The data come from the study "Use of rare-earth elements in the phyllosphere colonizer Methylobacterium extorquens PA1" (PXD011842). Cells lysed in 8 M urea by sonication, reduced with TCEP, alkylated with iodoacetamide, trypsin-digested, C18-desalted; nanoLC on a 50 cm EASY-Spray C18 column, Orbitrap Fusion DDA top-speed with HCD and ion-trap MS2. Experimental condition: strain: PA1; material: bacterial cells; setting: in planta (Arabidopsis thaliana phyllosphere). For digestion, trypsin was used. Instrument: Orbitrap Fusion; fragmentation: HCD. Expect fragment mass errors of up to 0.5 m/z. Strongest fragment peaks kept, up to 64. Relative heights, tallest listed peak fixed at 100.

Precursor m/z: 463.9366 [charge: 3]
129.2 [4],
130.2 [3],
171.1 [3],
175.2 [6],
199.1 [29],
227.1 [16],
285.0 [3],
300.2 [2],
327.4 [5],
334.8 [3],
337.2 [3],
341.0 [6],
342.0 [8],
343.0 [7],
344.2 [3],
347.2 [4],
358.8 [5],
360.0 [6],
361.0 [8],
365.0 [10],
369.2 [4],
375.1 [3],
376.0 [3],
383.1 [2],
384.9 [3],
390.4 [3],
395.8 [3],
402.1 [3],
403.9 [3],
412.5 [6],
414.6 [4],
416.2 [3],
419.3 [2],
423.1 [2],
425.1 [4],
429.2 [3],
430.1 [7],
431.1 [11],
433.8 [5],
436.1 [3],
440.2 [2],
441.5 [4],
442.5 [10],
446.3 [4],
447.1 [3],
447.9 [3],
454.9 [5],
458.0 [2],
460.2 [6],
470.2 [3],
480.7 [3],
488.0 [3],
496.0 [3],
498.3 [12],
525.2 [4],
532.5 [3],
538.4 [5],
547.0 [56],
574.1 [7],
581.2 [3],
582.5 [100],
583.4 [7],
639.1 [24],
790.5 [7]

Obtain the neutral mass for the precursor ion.
It is 1388.788 Da, since (m/z − 1.00728) × 3 gives that value.

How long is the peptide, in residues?
Residue count: 13.

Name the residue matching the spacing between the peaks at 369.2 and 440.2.
The step is 71.0; alanine (A) has residue mass 71.0 and matches it.

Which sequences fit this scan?
ILAPTSPNRAPPR, 99%

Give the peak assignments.
175.2 = y1, 369.2 = y3, 440.2 = y4, 498.3 = y9^2, 547.0 = y10^2, 365.0 = y10^3, 582.5 = y11^2, 639.1 = y12^2, 227.1 = b2, 199.1 = a2

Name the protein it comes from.
Uncharacterized protein (KEC54_04290, A0A1P8QK64), residues 86 to 98.

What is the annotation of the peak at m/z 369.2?
m/z 369.2 is labelled y3, which refers to the last 3 residues (PPR), charge 1+.

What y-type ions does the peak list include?
y1, y3, y4, y9, y10, y11 and y12.